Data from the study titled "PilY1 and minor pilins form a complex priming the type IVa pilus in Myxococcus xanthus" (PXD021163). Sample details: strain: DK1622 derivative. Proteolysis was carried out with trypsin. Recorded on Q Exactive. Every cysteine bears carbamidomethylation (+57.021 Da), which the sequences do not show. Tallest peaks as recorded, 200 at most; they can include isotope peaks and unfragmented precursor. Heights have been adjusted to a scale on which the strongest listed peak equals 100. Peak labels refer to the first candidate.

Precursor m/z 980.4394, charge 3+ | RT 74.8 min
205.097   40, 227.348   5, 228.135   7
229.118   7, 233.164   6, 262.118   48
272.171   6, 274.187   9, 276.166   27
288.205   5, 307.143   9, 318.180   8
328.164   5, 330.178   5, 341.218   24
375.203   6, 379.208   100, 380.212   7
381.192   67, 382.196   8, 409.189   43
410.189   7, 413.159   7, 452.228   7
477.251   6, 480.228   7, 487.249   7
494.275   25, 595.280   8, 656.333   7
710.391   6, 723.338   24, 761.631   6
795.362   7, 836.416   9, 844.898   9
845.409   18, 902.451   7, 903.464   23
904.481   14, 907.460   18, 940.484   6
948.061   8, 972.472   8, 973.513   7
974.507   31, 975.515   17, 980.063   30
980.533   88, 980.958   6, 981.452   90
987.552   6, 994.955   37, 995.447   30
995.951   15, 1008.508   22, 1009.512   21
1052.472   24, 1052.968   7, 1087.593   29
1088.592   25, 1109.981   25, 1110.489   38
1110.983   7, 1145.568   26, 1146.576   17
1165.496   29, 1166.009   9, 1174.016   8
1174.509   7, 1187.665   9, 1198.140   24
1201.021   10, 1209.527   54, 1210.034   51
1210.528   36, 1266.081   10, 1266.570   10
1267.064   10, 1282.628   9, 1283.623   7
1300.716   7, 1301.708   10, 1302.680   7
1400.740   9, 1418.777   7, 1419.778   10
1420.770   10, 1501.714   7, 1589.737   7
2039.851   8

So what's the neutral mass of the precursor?
Taking the proton mass 1.00728 off the m/z and then multiplying by 3 gives 2938.296 Da.

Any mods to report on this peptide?
No modifications to list.

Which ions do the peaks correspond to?
y3 +GFR 379.208, y5 +TD 595.280, y6 +Q 723.338, y7 +I 836.416, y8 +A 907.460, y9 +T 1008.508, y10 +H 1145.568, y11 +H 1282.628, y13 +FC 1589.737, y13^2 795.362, y14^2 +V 844.898, y18^2 994.955, y20^2 +DD 1109.981, y21^2 +Q 1174.016, y22^2 +A 1209.527, y23^2 +I 1266.081, b2 +GF 205.097, b3 +G 262.118, b4 +F 409.189, b20^2 1052.472, y21-NH3^2 1165.496, y22-NH3^2 1201.021, a4 381.192, int. GFI 318.180, y3 13C 380.212, a4 13C 382.196, b4 13C 410.189, y18^2 13C 995.447, y18^2 13C2 995.951, y9 13C 1009.512, b20^2 13C 1052.968, y20^2 13C 1110.489, y20^2 13C2 1110.983, y10 13C 1146.576, y21^2 13C 1174.509, y22^2 13C 1210.034, y22^2 13C2 1210.528, y11 13C 1283.623

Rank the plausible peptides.
GFGFIAQDDGGADVFCHHTAIQTDGFR (confidence 90%)